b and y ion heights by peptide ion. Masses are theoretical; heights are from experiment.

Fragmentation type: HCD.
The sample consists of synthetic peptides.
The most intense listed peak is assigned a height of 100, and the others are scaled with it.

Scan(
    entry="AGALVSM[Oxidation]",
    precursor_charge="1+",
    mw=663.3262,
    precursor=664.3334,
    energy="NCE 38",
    ions=[(129.066,2,"b2"),(166.053,29,"y1"),(200.103,54,"b3"),(253.085,82,"y2"),(313.187,100,"b4"),(352.154,27,"y3"),(412.255,21,"b5"),(465.238,4,"y4"),(499.287,5,"b6"),(536.275,1,"y5")]
)

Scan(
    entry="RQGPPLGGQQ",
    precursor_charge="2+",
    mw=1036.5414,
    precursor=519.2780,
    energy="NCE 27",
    ions=[(147.076,89,"y1"),(268.651,4,"b5++"),(275.135,9,"y2"),(285.167,19,"b2"),(332.156,7,"y3"),(342.188,17,"b3"),(353.703,6,"b7++"),(382.214,10,"b8++"),(389.178,13,"y4"),(439.241,11,"b4"),(446.243,19,"b9++"),(502.262,9,"y5"),(536.294,5,"b5"),(599.315,10,"y6"),(649.378,88,"b6"),(696.367,12,"y7"),(706.399,49,"b7"),(753.389,9,"y8"),(763.421,43,"b8"),(891.480,100,"b9")]
)

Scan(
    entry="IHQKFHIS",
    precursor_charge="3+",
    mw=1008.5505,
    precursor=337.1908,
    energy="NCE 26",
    ions=[(106.050,35,"y1"),(110.071,68,"immonium H"),(219.134,16,"y2"),(251.150,51,"b2"),(356.193,14,"y3"),(379.209,10,"b3"),(396.219,100,"b6++"),(448.741,85,"y7++"),(503.261,8,"y4"),(631.356,14,"y5"),(654.372,10,"b5")]
)

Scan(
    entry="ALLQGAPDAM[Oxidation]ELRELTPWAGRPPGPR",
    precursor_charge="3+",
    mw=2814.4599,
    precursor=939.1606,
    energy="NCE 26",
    ions=[(185.128,50,"b2"),(1025.536,50,"y18++"),(1131.576,100,"y20++"),(1195.605,50,"y22++")]
)

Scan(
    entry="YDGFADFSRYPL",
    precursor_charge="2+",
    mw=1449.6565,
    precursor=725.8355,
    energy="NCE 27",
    ions=[(229.155,94,"y2"),(279.098,49,"b2"),(336.119,60,"b3"),(392.218,14,"y3"),(483.187,11,"b4"),(484.745,1,"y8++"),(530.230,6,"b9++"),(548.319,13,"y4"),(554.225,4,"b5"),(558.280,1,"y9++"),(586.790,2,"y10++"),(611.762,3,"b10++"),(635.351,40,"y5"),(660.288,5,"b11++"),(669.251,7,"b6"),(782.420,44,"y6"),(816.320,2,"b7"),(897.446,73,"y7"),(968.484,100,"y8"),(1059.453,18,"b9"),(1115.552,12,"y9"),(1172.573,37,"y10"),(1222.516,33,"b10"),(1287.600,15,"y11")]
)

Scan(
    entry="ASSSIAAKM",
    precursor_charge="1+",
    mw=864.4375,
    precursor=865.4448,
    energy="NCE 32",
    ions=[(159.076,14,"b2"),(278.153,100,"y2"),(333.140,52,"b4"),(349.190,69,"y3"),(420.228,100,"y4"),(446.225,49,"b5"),(517.262,56,"b6"),(533.312,20,"y5"),(588.299,28,"b7"),(620.344,14,"y6"),(707.376,16,"y7")]
)

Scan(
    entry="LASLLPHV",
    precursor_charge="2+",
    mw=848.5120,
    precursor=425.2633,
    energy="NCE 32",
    ions=[(185.128,20,"b2"),(255.145,26,"y2"),(272.160,5,"b3"),(352.198,100,"y3"),(465.282,11,"y4"),(578.366,3,"y5"),(665.398,17,"y6"),(736.435,11,"y7")]
)

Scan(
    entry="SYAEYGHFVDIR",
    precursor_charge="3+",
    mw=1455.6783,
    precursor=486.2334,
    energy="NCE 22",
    ions=[(251.103,22,"b2"),(288.203,31,"y2"),(322.140,4,"b3"),(393.716,2,"y6++"),(422.227,3,"y7++"),(502.298,1,"y4"),(503.759,12,"y8++"),(568.280,12,"y9++"),(603.799,100,"y10++"),(649.367,2,"y5"),(685.330,3,"y11++")]
)

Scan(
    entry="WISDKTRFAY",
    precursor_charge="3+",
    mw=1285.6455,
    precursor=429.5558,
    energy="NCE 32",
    ions=[(182.081,60,"y1"),(253.118,11,"y2"),(300.171,3,"b2"),(393.219,24,"y6++"),(400.187,3,"y3"),(450.732,20,"y7++"),(494.248,72,"y8++"),(550.790,35,"y9++"),(556.288,37,"y4"),(657.336,100,"y5"),(785.430,37,"y6"),(900.457,29,"y7"),(987.489,42,"y8")]
)

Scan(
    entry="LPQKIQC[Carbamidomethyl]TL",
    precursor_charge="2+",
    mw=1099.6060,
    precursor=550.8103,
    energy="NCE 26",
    ions=[(132.102,3,"y1"),(211.144,5,"b2"),(233.150,8,"y2"),(339.203,2,"b3"),(393.180,7,"y3"),(434.739,3,"b7++"),(445.742,2,"y7++"),(467.298,3,"b4"),(485.263,11,"b8++"),(494.268,100,"y8++"),(521.239,2,"y4"),(580.382,4,"b5"),(708.440,7,"b6"),(762.418,5,"y6"),(868.471,6,"b7"),(890.476,13,"y7"),(969.519,3,"b8"),(987.529,13,"y8")]
)

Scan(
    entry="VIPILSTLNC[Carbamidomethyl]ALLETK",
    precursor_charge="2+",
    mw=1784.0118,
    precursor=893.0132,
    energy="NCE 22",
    ions=[(213.160,3,"b2"),(248.160,3,"y2"),(377.203,3,"y3"),(423.297,3,"b4"),(490.287,3,"y4"),(536.381,4,"b5"),(623.413,1,"b6"),(786.937,100,"y14++"),(834.439,1,"y7"),(837.544,2,"b8"),(948.482,5,"y8"),(1061.566,3,"y9"),(1162.614,2,"y10"),(1249.646,7,"y11"),(1362.730,3,"y12"),(1572.867,3,"y14")]
)

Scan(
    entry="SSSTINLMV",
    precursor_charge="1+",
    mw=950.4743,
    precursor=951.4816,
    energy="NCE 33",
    ions=[(175.071,49,"b2"),(249.127,51,"y2"),(262.103,9,"b3"),(363.151,44,"b4"),(476.235,42,"b5"),(590.278,40,"b6"),(703.362,100,"b7")]
)

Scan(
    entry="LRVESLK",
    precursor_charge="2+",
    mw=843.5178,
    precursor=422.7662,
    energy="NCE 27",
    ions=[(147.113,74,"y1"),(260.197,8,"y2"),(270.192,4,"b2"),(293.171,3,"b5++"),(347.229,15,"y3"),(366.224,2,"y6++"),(369.261,1,"b3"),(476.271,2,"y4"),(498.303,25,"b4"),(575.340,9,"y5"),(585.336,60,"b5"),(698.420,100,"b6")]
)

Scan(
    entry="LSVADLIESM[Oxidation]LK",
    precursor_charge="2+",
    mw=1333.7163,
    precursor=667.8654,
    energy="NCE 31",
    ions=[(147.113,12,"y1"),(201.123,41,"b2"),(260.197,8,"y2"),(300.192,16,"b3"),(371.229,14,"b4"),(407.232,12,"y3"),(425.241,2,"y7++"),(486.256,20,"b5"),(494.264,31,"y4"),(567.807,5,"y10++"),(599.340,8,"b6"),(623.307,70,"y5"),(736.391,77,"y6"),(849.475,38,"y7"),(964.502,79,"y8"),(1035.539,100,"y9"),(1134.608,26,"y10"),(1221.640,21,"y11")]
)